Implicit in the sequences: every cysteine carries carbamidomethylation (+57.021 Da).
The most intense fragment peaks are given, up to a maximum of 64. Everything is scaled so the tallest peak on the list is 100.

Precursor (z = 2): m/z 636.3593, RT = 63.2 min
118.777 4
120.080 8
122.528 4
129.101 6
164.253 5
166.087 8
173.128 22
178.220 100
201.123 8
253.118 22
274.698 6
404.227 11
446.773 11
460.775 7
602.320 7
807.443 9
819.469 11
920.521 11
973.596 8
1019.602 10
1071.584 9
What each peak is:
166.087  y1
253.118  y2
602.320  y5
1071.584  y8
201.123  b2
807.443  b6
404.227  b6^2
920.521  b7
460.775  b7^2
1019.602  b8
173.128  a2
120.080  imm F
What it could be:
#1 SLK[GG]QVHLVSF (prob. 0.99)
Modified residues: a diglycine remnant of ubiquitin on K3 | Chemical formula: C58H94N16O16 | Monoisotopic mass: 1270.7034 Da | Bonds covered: 6 of 9 | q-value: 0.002 | Neutral mass: 1270.704 Da | Stretches of unproven order: S1-L2, K3-V5

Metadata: Origin (species): Homo sapiens. HEK293T lysates trypsin-digested; K-ε-GG ubiquitin remnant peptides enriched (PTMScan kit); EASY-nLC 1200 C18 120-min gradient; Orbitrap Fusion Lumos DDA, HCD 30%. Experimental condition: strain: HEK293T; material: cells; genotype: mysterin RZ finger mutant (H4509A) overexpression; extract: K-ε-GG ubiquitin remnant peptide enrichment. Digestion was done with trypsin. Mass spectrometer Orbitrap Fusion Lumos, fragmentation HCD.